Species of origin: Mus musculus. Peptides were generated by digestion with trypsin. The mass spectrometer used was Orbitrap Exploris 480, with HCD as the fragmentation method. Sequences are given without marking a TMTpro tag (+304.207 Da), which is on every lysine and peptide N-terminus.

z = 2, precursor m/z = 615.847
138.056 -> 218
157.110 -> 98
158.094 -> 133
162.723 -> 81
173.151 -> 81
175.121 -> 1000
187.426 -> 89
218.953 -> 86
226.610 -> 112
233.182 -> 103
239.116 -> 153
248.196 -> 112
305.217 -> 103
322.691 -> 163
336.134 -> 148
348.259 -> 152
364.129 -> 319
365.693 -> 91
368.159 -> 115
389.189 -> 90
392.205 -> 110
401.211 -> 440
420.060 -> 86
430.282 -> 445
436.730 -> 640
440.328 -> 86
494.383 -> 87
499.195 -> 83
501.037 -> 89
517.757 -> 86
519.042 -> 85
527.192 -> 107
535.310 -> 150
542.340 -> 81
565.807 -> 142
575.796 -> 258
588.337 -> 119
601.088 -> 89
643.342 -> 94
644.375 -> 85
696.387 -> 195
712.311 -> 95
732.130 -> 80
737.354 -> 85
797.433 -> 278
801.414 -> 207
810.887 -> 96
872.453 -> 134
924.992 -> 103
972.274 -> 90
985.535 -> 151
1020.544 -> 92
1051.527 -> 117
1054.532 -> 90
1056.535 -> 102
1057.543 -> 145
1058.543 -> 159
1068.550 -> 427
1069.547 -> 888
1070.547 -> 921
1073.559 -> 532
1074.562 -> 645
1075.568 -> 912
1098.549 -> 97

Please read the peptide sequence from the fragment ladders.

Precursor neutral mass is 1229.679 Da (m/z 615.847, charge state 2+).

y ladder (C-terminus first), start = water + proton (19.018):
y1 175.121: +156.103 = R
y(n) 430.282: +255.161 = a mass that would fit R + V
y(n) 696.387: +266.105 = a mass that would fit E + H
y(n) 797.433: +101.046 = T
Beyond the last y ion, up to the whole peptide (MH+): 433.25 = E with the terminal +304.21

b fragments, read from the N-terminus, starting with one proton (1.007):
b2 535.310: +534.303 = a mass that would fit E + T, or M + V, after taking off the terminal +304.21
b4 801.414: +266.104 = a mass that would fit E + H
b5 872.453: +71.039 = A
b6 985.535: +113.082 = L/I
Step from the last b ion to MH+ less water: 227.14 = a mass that would fit A + R, or L/I + N, or Q + V

Between the cleavages of b 985.535 and y 175.121, by the precursor mass: 71.04 = A

Sequence with mass gaps: ET<266.104>ALAR. Each L may be isoleucine.

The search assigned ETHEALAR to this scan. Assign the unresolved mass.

- HE: calculated 266.102, observed 266.104
Total: 1229.669 Da calculated, 1229.679 Da from the precursor.

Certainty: 98%
Annotated peaks:
157.11  y1-H2O
158.09  y1-NH3
175.12  y1
305.22  whole tag
368.16  int. THE
392.21  b4-H2O++
401.21  b4++
430.28  y4
436.73  b5++
535.31  b2
644.38  a3
696.39  y6
797.43  y7
801.41  b4
872.45  b5
985.54  b6